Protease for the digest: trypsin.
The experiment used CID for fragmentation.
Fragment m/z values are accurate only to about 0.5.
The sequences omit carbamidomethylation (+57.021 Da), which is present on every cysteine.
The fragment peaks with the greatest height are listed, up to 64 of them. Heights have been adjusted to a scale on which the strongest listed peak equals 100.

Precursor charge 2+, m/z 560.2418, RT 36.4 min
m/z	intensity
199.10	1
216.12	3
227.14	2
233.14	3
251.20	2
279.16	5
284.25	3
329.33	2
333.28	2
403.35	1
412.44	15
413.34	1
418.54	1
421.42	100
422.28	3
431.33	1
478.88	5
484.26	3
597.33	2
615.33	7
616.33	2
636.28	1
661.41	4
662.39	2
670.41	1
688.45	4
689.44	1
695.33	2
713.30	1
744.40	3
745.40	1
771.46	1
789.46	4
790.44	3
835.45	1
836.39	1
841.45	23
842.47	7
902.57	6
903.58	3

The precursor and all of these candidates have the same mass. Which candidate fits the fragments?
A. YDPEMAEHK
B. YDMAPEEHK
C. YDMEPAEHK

A

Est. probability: 99%
Labelled peaks: 251.20 is a2+; 279.16 is b2+; 284.25 is y2+; 412.44 is y7-H2O++; 421.42 is y7++; 478.88 is y8++; 484.26 is y4+; 615.33 is y5+; 616.33 is y5+ isotope; 636.28 is b5+; 744.40 is y6+; 745.40 is y6+ isotope; 836.39 is b7+; 841.45 is y7+; 842.47 is y7+ isotope